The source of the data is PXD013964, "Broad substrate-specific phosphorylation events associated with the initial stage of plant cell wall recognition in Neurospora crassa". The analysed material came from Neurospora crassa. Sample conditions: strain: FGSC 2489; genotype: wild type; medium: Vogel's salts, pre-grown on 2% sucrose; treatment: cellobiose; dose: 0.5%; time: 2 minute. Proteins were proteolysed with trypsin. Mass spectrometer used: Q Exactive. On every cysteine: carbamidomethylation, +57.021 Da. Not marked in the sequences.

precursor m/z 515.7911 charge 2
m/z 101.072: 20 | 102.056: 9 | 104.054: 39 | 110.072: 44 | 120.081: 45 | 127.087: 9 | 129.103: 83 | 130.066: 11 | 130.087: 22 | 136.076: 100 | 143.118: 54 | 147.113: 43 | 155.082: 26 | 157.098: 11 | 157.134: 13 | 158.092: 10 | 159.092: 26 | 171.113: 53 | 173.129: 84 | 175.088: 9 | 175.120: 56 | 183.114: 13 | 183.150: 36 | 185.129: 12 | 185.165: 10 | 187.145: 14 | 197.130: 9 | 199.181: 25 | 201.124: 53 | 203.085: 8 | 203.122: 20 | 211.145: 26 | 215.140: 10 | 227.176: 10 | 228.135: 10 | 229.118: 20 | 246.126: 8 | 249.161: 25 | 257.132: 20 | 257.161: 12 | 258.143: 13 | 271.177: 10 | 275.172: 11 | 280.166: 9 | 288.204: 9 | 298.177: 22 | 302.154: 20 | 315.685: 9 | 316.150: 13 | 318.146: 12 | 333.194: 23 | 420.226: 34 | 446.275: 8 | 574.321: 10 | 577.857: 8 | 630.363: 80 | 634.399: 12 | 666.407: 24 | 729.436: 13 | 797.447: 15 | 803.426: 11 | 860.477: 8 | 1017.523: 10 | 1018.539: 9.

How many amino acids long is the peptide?
Length: 9 residues.

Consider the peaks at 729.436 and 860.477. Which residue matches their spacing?
Gap 131.041: methionine (M), residue mass 131.040.

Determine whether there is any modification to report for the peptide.
Nope.

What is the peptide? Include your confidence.
VAMVPLSWK, very high

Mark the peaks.
immonium M at 104.054, y1-H2O at 129.103, y1-NH3 at 130.087, a2 at 143.118, y1 at 147.113, immonium W at 159.092, b2 at 171.113, PLS-H2O internal at 280.166, PLS internal at 298.177, b3 at 302.154, y5^2 at 315.685, y2 at 333.194, y3 at 420.226, y5 at 630.363, y6 at 729.436, y7 at 860.477

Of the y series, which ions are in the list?
y1, y2, y3, y5, y6 and y7.

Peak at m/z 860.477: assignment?
Peak at m/z 860.477, assigned y7: the last 7 residues (MVPLSWK), charge 1+.